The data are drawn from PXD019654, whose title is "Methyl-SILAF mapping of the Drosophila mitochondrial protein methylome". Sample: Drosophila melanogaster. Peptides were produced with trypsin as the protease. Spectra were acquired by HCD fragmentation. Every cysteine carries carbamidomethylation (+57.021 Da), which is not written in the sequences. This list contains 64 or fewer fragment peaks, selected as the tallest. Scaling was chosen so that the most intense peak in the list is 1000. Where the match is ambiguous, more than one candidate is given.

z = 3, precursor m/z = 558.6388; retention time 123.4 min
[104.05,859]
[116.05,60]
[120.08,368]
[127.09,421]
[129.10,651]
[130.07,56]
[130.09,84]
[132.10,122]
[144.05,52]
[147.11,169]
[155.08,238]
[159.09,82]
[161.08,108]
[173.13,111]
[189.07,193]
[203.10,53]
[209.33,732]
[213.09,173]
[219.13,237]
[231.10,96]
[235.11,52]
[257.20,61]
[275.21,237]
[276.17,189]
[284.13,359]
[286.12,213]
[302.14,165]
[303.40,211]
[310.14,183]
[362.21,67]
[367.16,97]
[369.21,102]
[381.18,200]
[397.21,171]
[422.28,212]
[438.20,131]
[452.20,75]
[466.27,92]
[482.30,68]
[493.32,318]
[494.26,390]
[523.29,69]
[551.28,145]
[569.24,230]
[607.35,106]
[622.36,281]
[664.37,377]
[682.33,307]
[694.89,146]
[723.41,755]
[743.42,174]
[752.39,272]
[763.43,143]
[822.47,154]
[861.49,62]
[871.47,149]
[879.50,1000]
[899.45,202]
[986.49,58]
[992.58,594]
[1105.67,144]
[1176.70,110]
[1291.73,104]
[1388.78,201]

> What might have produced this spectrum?
MGPPDAILGVTEAFKK (99%)

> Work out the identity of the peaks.
147.11 is y1; 275.21 is y2; 422.28 is y3; 493.32 is y4; 622.36 is y5; 723.41 is y6; 362.21 is y6++; 822.47 is y7; 879.50 is y8; 992.58 is y9; 1105.67 is y10; 1176.70 is y11; 1291.73 is y12; 1388.78 is y13; 694.89 is y13++; 743.42 is y14++; 189.07 is b2; 286.12 is b3; 569.24 is b6; 682.33 is b7; 129.10 is y1-H2O; 130.09 is y1-NH3; 257.20 is y2-H2O; 861.49 is y8-H2O; 161.08 is a2; 127.09 is int. GP-CO; 155.08 is int. GP; 203.10 is int. TE-CO; 213.09 is int. PD; 231.10 is int. TE; 276.17 is int. FK; 284.13 is int. PDA; 302.14 is int. TEA; 310.14 is int. PPD; 367.16 is int. GPPD; 381.18 is int. PPDA; 397.21 is int. PDAI; 494.26 is int. PPDAI; 607.35 is int. PPDAIL; 104.05 is immonium M; 120.08 is immonium F